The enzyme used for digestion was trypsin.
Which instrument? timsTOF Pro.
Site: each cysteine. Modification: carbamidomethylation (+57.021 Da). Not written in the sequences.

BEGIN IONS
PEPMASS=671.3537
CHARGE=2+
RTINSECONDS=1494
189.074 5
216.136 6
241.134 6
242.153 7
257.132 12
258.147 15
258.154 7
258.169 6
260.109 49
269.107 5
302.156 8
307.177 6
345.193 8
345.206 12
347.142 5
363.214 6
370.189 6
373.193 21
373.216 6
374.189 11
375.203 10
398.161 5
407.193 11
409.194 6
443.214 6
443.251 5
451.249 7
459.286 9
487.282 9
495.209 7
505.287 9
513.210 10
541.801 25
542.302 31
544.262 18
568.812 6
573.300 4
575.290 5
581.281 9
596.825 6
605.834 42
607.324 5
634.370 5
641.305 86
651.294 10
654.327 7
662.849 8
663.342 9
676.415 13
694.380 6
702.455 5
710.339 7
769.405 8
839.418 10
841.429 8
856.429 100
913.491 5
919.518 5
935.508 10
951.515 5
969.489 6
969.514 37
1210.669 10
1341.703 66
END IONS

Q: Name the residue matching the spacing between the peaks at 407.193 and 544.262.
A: It works out to 137.069, which fits histidine (H) (residue mass 137.059).

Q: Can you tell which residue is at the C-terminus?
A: K, lysine.

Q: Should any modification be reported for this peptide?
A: None.

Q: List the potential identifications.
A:
1. MGALISKPHMEK (0.99)

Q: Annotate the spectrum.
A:
- y7, 856.429
- y5, 641.305
- p, 1341.703
- b3, 260.109
- y11^2+, 605.834
- y8, 969.514
- y9^2+ isotope, 542.302
- y9^2+, 541.801
- b4, 373.193
- y4, 544.262
- y2-18, 258.147
- y3, 407.193
- y11, 1210.669
- y7-17, 839.418
- b9, 935.508
- a4, 345.193
- p-17^2+, 662.849
- y6, 769.405
- y11-18^2+, 596.825
- y10-17^2+, 568.812
- internal-KPH, 363.214
- internal-HM, 269.107
- y8-18, 951.515
- b6, 573.300

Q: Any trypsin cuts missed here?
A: No missed cleavages.

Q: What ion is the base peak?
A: Peak at m/z 856.429, assigned y7: the last 7 residues (SKPHMEK), charge 1+.